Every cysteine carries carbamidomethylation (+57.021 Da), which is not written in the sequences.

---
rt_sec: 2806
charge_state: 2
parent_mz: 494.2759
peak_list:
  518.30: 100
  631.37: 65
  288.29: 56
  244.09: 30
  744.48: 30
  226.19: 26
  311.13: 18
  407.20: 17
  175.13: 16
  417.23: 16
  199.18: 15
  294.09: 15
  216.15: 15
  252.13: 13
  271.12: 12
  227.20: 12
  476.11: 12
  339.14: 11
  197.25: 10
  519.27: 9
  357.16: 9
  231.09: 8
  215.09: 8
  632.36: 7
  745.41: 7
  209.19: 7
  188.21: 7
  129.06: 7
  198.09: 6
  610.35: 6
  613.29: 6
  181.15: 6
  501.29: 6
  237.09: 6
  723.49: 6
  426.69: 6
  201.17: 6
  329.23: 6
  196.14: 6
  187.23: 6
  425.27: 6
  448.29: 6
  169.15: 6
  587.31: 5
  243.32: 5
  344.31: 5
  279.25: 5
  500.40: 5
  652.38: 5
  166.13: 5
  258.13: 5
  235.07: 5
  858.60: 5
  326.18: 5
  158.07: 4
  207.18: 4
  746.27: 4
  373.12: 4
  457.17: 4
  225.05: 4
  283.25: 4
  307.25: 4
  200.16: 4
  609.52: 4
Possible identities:
* ENLITEIR, toss-up
* ENIITELR, toss-up
Fragment ions, taking the likeliest candidate: 518.30 is y4, 631.37 is y5, 288.29 is y2, 244.09 is b2, 744.48 is y6, 226.19 is b2-H2O, 175.13 is y1, 417.23 is y3, 216.15 is a2, 271.12 is y2-NH3, 339.14 is b3-H2O, 519.27 is y4 13C, 357.16 is b3, 632.36 is y5 13C, 745.41 is y6 13C, 613.29 is y5-H2O, 501.29 is y4-NH3, 329.23 is a3, 858.60 is y7, 158.07 is y1-NH3

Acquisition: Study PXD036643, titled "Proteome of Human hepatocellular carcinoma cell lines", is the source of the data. The analysed material came from Homo sapiens. Experimental condition: run type: fraction series; strain: HCCLM3; material: cultured cells; health: hepatocellular carcinoma; medium: DMEM with 10% fetal bovine serum; extract: whole-cell lysate tryptic peptides, high-pH reversed-phase fractionated; fraction: 2. Proteins were proteolysed with trypsin. MS instrument: Q Exactive HF | fragmentation: HCD. Fragment masses are of low resolution, good to about 0.5 m/z.